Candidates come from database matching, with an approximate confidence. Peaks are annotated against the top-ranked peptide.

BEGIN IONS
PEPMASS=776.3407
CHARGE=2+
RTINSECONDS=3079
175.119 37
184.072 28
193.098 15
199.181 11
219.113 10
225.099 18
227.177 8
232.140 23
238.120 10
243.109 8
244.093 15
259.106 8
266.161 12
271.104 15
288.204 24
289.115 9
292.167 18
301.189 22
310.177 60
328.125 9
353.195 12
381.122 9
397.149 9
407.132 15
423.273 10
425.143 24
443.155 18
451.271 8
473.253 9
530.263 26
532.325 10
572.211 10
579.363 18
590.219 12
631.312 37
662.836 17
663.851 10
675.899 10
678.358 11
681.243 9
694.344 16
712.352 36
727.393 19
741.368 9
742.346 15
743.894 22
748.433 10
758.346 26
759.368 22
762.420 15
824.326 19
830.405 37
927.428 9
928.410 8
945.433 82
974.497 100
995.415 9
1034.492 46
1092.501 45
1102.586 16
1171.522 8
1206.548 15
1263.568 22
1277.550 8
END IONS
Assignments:
  184.072 b3-H2O
  259.106 int(SGN)
  271.104 b4-H2O
  289.115 b4
  292.167 y2-H2O
  310.177 y2
  328.125 b5-H2O
  443.155 b6-NH3
  530.263 y4
  590.219 b7-NH3
  631.312 y5
  742.346 y6-NH3
  759.368 y6
  830.405 y7
  927.428 y8-H2O
  928.410 y8-NH3
  945.433 y8
  1092.501 y9
  1206.548 y10
  1263.568 y11
Peptide call: GSGSGNFN[+0.9840]AQTGYKY
Chance of being right: 99%
Modifications: deamidation on N8
Elemental formula: C67H94N18O25
Mass error: +2.0 ppm
Matched intensity: 39%
Cleavages seen: 9 of 14
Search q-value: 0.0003
Order taken from the database: G1-S4, G12-Y13, K14-Y15

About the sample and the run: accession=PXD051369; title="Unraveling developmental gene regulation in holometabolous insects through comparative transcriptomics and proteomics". The sample material stems from Bombyx mori. Experimental condition: material: whole animal; time: pupa, day 3 post-pupation; stage: pupa. Peptides were produced with trypsin as the protease. Instrument = Orbitrap Exploris 480; fragmentation = HCD.